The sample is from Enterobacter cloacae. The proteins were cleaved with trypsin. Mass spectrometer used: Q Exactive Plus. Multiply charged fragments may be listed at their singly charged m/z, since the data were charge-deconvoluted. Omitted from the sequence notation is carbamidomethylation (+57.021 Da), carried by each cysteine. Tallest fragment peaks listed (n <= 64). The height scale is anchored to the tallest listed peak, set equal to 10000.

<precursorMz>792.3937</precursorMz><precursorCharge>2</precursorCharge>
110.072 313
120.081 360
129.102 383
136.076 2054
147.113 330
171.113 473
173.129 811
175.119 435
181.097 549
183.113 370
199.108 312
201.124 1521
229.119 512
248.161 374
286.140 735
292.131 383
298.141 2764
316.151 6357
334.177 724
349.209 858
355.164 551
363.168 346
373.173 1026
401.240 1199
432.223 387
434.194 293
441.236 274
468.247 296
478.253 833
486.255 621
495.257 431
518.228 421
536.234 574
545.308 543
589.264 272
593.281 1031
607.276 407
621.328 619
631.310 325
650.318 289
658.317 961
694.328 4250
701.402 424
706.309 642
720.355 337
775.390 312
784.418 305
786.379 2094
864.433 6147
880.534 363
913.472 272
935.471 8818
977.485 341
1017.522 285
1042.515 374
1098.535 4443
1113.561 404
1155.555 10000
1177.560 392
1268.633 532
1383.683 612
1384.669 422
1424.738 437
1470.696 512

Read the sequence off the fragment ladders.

With a charge of 2+, the precursor at m/z 792.3937 amounts to 1582.773 Da as a neutral molecule.

Stepping through the y ions from the C-terminus, beginning from water plus a proton (19.018):
y1 147.113: +128.095 = K
y2 248.161: +101.048 = T
y3 349.209: +101.048 = T
y4 478.253: +129.044 = E
y5 593.281: +115.028 = D
y6 694.328: +101.047 = T
y8 864.433: +170.105 = a gap (could be A + V, or G + L/I, in either order)
y9 935.471: +71.038 = A
y10 1098.535: +163.064 = Y
y11 1155.555: +57.020 = G
y12 1268.633: +113.078 = L/I
y14 1470.696: +202.063 = a gap (could be A + M, or D + S, in either order)
Difference between MH+ and the last y ion: 113.08 = L/I

With a proton (1.007) as the starting point, the b ladder from the N-terminus reads:
b2 201.124: +200.117 = a gap (could be L/I + S, or T + V, in either order)
b3 316.151: +115.027 = D
b5 486.255: +170.104 = a gap (could be A + V, or G + L/I, in either order)
b7 720.355: +234.100 = a gap (could be A + Y, or F + S, or H + P, in either order)

Joining the ladders at b 201.124 and y 1470.696: 87.03 = S

These singly charged ions give only part of the sequence: LSDLGYA[170.105 Da]TDETTK. Read L as L or I.

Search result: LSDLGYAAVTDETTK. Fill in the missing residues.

- AV: calculated 170.106, observed 170.105
Calculated mass 1582.773 Da; observed 1582.773 Da.

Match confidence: 0.99
Annotated peaks: 129.102 = y1-H2O; 136.076 = immonium Y; 147.113 = y1; 171.113 = int LG; 173.129 = a2; 183.113 = b2-H2O; 201.124 = b2; 229.119 = int DL; 248.161 = y2; 286.140 = int DLG; 292.131 = int GYA; 298.141 = b3-H2O; 316.151 = b3; 334.177 = int LGY; 349.209 = y3; 363.168 = int GYAA; 373.173 = int SDLG; 478.253 = y4; 486.255 = b5; 593.281 = y5; 631.310 = b6-H2O; 694.328 = y6; 720.355 = b7; 775.390 = y7-H2O; 864.433 = y8; 935.471 = y9; 1098.535 = y10; 1155.555 = y11; 1268.633 = y12; 1383.683 = y13; 1470.696 = y14